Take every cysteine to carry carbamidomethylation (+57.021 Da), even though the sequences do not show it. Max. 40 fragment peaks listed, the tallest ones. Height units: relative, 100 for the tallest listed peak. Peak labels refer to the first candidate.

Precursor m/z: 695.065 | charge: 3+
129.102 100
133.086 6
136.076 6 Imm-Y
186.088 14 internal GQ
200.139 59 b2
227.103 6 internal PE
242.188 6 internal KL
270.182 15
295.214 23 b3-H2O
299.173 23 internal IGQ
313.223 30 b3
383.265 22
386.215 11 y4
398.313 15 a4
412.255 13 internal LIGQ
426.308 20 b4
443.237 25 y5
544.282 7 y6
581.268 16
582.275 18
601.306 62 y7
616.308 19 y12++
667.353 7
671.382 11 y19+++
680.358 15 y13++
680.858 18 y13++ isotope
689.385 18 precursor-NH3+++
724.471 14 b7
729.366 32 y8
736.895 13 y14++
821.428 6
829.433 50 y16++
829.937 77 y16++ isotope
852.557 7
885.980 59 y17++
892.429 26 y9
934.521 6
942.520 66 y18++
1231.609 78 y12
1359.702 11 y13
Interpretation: AKLIGQIKPELYQGTGPGGR
P(correct): 99%
Calculated monoisotopic mass: 2082.1586 Da
Source protein: Synaptotagmin-3 (SYT3, Q9BQG1)
Taxon: Homo sapiens
Order not shown by the fragments: G5-Q6, P9-L11, P17-R20

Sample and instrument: This one is from Homo sapiens. Peptides were produced with trypsin as the protease. Dissociation method: HCD.